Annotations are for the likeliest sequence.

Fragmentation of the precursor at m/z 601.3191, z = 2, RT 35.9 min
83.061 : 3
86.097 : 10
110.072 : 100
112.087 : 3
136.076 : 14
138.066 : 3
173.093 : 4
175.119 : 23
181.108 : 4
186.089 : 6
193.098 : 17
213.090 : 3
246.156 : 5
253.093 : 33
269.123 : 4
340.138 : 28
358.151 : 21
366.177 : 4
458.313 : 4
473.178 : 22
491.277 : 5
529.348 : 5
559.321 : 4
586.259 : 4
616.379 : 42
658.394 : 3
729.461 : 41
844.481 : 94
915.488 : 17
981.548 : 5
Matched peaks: y1 +R 175.119; y2 +A 246.156; y4 +IV 458.313; y5 +A 529.348; y6 +S 616.379; y7 +I 729.461; y9 +HD 981.548; y9^2 491.277; b3 +GYH 358.151; b4 +D 473.178; b5 +I 586.259; b3-H2O 340.138; a2 193.098; internal-HD 253.093; internal-HDI 366.177; imm(L/I) 86.097; imm(H) 110.072; imm(R-NH3) 112.087; imm(Y) 136.076
Rank 1: GYHDISAIVAR
Est. probability: 99%
Mods: none
Calculated monoisotopic mass: 1200.6251 Da
Mass error: -1.2 ppm
Share of listed intensity explained: 73%
Bonds covered: 8 of 10

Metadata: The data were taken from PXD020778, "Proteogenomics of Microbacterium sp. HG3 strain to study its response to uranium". Sample organism: Microbacterium sp. Sample details: strain: HG3. The proteins were cleaved with trypsin. Run on Q Exactive HF.